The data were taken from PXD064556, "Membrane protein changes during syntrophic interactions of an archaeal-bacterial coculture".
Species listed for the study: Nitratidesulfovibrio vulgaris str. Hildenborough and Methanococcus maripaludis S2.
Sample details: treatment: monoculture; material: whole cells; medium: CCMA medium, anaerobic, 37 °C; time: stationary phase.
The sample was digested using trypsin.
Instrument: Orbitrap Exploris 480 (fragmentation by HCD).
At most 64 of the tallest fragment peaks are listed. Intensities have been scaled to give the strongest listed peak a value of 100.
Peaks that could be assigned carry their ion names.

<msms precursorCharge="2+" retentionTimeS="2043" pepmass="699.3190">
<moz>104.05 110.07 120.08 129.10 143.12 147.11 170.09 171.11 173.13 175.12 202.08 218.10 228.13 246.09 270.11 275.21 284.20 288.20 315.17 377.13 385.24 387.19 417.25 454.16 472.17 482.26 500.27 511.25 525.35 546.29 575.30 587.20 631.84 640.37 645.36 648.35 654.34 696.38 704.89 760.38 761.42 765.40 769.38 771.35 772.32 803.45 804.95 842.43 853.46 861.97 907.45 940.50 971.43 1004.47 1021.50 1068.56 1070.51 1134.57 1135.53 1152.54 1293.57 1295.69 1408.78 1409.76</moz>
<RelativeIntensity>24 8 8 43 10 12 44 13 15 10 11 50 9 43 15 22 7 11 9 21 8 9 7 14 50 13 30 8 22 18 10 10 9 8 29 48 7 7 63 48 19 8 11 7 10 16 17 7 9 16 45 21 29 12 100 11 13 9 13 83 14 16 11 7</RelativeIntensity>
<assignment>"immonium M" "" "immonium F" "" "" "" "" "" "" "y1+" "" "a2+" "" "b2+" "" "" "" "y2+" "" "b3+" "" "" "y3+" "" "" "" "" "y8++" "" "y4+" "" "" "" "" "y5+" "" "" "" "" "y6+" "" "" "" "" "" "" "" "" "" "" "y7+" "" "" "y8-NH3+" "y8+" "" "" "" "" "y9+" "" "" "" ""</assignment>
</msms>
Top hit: NMMNFDVEELR
Assignment confidence: very high
PTMs: none; Molecular formula: C58H92N16O20S2; Monoisotopic mass: 1396.6115 Da; Error: +8.5 ppm; Share of listed intensity explained: 40%; Taxon: Methanococcus maripaludis; Stretches of unproven order: N1-M2
Likely interfering peptide: LGLTDPGDSDVNSILGGIQHYDHLKK (4+), giving y1+ 147.11, b2+ 171.11, y2+ 275.21, b3+ 284.20, b4+ 385.24, b5+ 500.27, y4+ 525.35, b7+ 654.34, y6+ 803.45, y7+ 940.50, b10+ 971.43, y8+ 1068.56, b11+ 1070.51, y11+ 1295.69, y12+ 1408.78